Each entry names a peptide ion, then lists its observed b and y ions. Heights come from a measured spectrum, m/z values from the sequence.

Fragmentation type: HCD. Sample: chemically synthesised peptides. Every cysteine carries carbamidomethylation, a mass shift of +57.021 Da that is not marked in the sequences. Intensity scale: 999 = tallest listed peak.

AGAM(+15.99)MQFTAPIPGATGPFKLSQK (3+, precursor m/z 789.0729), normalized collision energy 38
<pre>
(129.066,191) <b2>
(147.113,432) <y1>
(200.103,524) <b3>
(275.171,156) <y2>
(347.138,365) <b4>
(362.203,309) <y3>
(424.255,89) <y7 2+>
(475.287,259) <y4>
(478.179,231) <b5>
(503.290,97) <y9 2+>
(567.319,99) <y11 2+>
(603.382,223) <y5>
(606.237,181) <b6>
(615.846,999) <y12 2+>
(750.451,110) <y6>
(753.306,106) <b7>
(847.504,342) <y7>
(904.525,489) <y8>
(925.391,179) <b9>
(1005.573,288) <y9>
(1133.631,198) <y11>
(1230.684,909) <y12>
(1440.821,115) <y14>
</pre>

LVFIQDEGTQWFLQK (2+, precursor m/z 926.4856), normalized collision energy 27
<pre>
(147.113,279) <y1>
(213.160,890) <b2>
(275.171,266) <y2>
(360.228,999) <b3>
(388.255,357) <y3>
(473.312,210) <b4>
(535.324,401) <y4>
(690.333,165) <y11 2+>
(716.398,105) <b6>
(721.403,244) <y5>
(746.875,83) <y12 2+>
(820.409,212) <y13 2+>
(845.440,168) <b7>
(849.462,162) <y6>
(902.462,163) <b8>
(950.509,156) <y7>
(1007.531,418) <y8>
(1131.568,109) <b10>
(1136.573,313) <y9>
(1251.600,754) <y10>
(1379.659,468) <y11>
(1492.743,198) <y12>
(1639.812,120) <y13>
</pre>

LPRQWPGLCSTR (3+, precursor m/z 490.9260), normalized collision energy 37
<pre>
(175.119,335) <y1>
(211.144,37) <b2>
(248.156,40) <b4 2+>
(262.118,43) <y4 2+>
(276.167,115) <y2>
(341.195,51) <b5 2+>
(363.199,288) <y3>
(367.245,164) <b3>
(389.722,24) <b6 2+>
(395.697,153) <y7 2+>
(495.304,279) <b4>
(523.229,885) <y4>
(630.817,92) <y10 2+>
(636.313,348) <y5>
(679.343,757) <y11 2+>
(681.383,405) <b5>
(693.335,999) <y6>
(790.388,733) <y7>
(835.457,386) <b7>
(948.541,22) <b8>
(976.467,34) <y8>
(1104.526,40) <y9>
</pre>

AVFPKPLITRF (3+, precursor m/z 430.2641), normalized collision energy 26
<pre>
(166.086,10) <y1>
(171.113,176) <b2>
(318.181,14) <b3>
(373.732,90) <y6 2+>
(423.235,82) <y3>
(437.779,220) <y7 2+>
(486.305,286) <y8 2+>
(536.319,64) <y4>
(559.840,999) <y9 2+>
(609.374,47) <y10 2+>
(649.403,31) <y5>
(746.456,663) <y6>
(753.466,10) <b7>
(874.551,78) <y7>
(971.604,21) <y8>
</pre>

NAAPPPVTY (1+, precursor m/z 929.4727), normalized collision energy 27
<pre>
(182.081,1) <y1>
(186.087,12) <b2>
(257.124,16) <b3>
(283.129,17) <y2>
(354.177,15) <b4>
(382.197,2) <y3>
(451.230,13) <b5>
(479.250,46) <y4>
(548.283,2) <b6>
(576.303,264) <y5>
(647.351,9) <b7>
(673.356,999) <y6>
(744.393,33) <y7>
(748.399,11) <b8>
</pre>

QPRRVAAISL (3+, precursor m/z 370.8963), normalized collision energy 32
<pre>
(132.102,764) <y1>
(219.134,301) <y2>
(269.664,75) <b4 2+>
(319.198,15) <b5 2+>
(354.717,211) <b6 2+>
(382.220,28) <b3>
(390.235,999) <b7 2+>
(446.777,342) <b8 2+>
(490.293,225) <b9 2+>
(708.426,33) <b6>
(779.464,105) <b7>
</pre>

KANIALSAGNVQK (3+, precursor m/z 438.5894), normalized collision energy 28
<pre>
(138.089,2) <y2 2+>
(147.113,146) <y1>
(200.139,95) <b2>
(244.645,9) <y4 2+>
(249.655,144) <b5 2+>
(273.156,10) <y5 2+>
(275.171,169) <y2>
(306.197,16) <b6 2+>
(308.674,59) <y6 2+>
(314.182,96) <b3>
(349.713,58) <b7 2+>
(352.190,74) <y7 2+>
(374.240,92) <y3>
(408.732,17) <y8 2+>
(427.266,639) <b4>
(470.764,3) <b10 2+>
(488.283,94) <y4>
(498.303,999) <b5>
(520.298,10) <b11 2+>
(545.304,790) <y5>
(611.388,300) <b6>
(616.341,403) <y6>
(698.420,83) <b7>
(703.373,652) <y7>
(769.457,7) <b8>
(816.457,125) <y8>
(826.478,9) <b9>
(887.495,4) <y9>
(940.521,12) <b10>
</pre>

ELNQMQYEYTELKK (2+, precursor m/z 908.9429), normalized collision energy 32
<pre>
(147.113,226) <y1>
(243.134,305) <b2>
(275.208,470) <y2>
(357.177,246) <b3>
(388.292,350) <y3>
(485.235,281) <b4>
(517.334,260) <y4>
(601.309,17) <y9 2+>
(616.276,178) <b5>
(618.382,412) <y5>
(666.829,41) <y10 2+>
(730.858,32) <y11 2+>
(744.334,57) <b6>
(781.445,474) <y6>
(787.880,135) <y12 2+>
(844.422,30) <y13 2+>
(907.398,36) <b7>
(910.488,501) <y7>
(1036.440,26) <b8>
(1073.551,999) <y8>
(1201.610,702) <y9>
(1300.551,13) <b10>
(1332.650,781) <y10>
(1460.709,132) <y11>
(1574.752,120) <y12>
</pre>

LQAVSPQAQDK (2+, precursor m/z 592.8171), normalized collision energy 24
<pre>
(147.113,44) <y1>
(242.150,747) <b2>
(313.187,392) <b3>
(387.193,38) <y7 2+>
(390.198,32) <y3>
(412.255,161) <b4>
(461.235,45) <y4>
(499.287,50) <b5>
(536.275,69) <y10 2+>
(686.347,265) <y6>
(773.379,585) <y7>
(872.447,274) <y8>
(943.484,999) <y9>
</pre>

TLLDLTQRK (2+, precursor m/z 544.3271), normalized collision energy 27
<pre>
(147.113,47) <y1>
(215.139,855) <b2>
(303.214,35) <y2>
(323.206,65) <y5 2+>
(328.223,95) <b3>
(380.719,86) <y6 2+>
(431.272,90) <y3>
(437.261,999) <y7 2+>
(443.250,180) <b4>
(471.274,14) <b8 2+>
(493.803,239) <y8 2+>
(532.320,319) <y4>
(556.334,27) <b5>
(645.404,364) <y5>
(657.382,11) <b6>
(760.431,726) <y6>
(873.515,985) <y7>
(941.541,41) <b8>
(986.599,16) <y8>
</pre>